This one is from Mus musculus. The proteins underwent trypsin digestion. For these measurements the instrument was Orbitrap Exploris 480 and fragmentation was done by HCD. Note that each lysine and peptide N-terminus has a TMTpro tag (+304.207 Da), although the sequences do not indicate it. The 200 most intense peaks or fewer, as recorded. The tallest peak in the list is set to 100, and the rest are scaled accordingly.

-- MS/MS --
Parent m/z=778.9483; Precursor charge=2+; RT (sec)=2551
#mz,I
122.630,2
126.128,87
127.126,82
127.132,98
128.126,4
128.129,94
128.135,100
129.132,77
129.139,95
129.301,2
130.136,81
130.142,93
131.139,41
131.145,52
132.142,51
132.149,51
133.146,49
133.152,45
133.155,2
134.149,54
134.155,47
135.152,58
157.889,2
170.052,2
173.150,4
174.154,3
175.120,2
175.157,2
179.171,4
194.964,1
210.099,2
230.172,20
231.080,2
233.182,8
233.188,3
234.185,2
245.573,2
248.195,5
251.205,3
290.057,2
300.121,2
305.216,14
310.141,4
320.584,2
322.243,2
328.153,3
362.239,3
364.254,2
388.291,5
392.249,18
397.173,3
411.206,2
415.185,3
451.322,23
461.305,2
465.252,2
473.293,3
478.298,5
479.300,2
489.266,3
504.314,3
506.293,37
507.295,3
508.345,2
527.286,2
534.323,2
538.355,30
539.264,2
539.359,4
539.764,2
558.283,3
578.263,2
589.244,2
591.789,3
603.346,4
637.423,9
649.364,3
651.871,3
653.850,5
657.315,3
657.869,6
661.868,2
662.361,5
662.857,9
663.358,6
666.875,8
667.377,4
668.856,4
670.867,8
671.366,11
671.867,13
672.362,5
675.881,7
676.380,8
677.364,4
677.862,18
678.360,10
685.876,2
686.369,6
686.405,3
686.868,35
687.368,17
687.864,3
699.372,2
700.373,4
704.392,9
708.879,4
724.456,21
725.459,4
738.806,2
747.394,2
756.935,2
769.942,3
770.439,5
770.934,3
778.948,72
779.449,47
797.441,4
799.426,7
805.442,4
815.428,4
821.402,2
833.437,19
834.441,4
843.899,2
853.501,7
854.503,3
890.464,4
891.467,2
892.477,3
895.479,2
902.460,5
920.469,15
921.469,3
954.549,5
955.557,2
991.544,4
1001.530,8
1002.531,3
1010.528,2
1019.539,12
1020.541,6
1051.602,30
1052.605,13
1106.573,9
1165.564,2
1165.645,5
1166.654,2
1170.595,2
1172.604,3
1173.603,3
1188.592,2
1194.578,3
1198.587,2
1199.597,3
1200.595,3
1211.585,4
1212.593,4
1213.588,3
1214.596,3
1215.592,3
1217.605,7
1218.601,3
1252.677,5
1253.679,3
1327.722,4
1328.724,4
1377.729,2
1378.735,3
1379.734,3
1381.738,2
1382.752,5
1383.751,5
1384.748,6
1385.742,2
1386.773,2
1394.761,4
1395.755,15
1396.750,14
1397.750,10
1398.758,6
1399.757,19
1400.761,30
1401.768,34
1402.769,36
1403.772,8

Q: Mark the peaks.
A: 126.128: tag reporter, 127.126: tag reporter, 127.132: tag reporter, 128.126: tag reporter, 128.129: tag reporter, 128.135: tag reporter, 129.132: tag reporter, 129.139: tag reporter, 130.136: tag reporter, 130.142: tag reporter, 131.139: tag reporter, 131.145: tag reporter, 132.142: tag reporter, 132.149: tag reporter, 133.146: tag reporter, 133.152: tag reporter, 133.155: tag reporter, 134.149: tag reporter, 134.155: tag reporter, 135.152: tag reporter, 305.216: whole tag, 310.141: internal-PTE-H2O, 328.153: internal-PTE, 364.254: a1, 392.249: b1, 415.185: internal-PTES, 451.322: y1, 478.298: a2, 479.300: a2 iso1, 489.266: b2-NH3, 506.293: b2, 507.295: b2 iso1, 538.355: y2, 539.359: y2 iso1, 603.346: b3, 637.423: y3, 704.392: b4, 724.456: y4, 725.459: y4 iso1, 769.942: precursor-H2O^2+, 770.439: precursor-NH3^2+, 778.948: precursor^2+, 779.449: precursor^2+ iso1, 805.442: a5, 815.428: b5-H2O, 833.437: b5, 834.441: b5 iso1, 853.501: y5, 854.503: y5 iso1, 892.477: a6, 902.460: b6-H2O, 920.469: b6, 921.469: b6 iso1, 954.549: y6, 955.557: y6 iso1, 991.544: a7, 1001.530: b7-H2O, 1002.531: b7-H2O iso1, 1019.539: b7, 1020.541: b7 iso1, 1051.602: y7, 1052.605: y7 iso1, 1106.573: b8, 1165.645: y8, 1166.654: y8 iso1

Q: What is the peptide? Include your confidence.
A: {"SNPTESVSK": "99%"}

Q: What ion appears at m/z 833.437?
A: At m/z 833.437: b5, corresponding to the first 5 residues (SNPTE), charge 1+.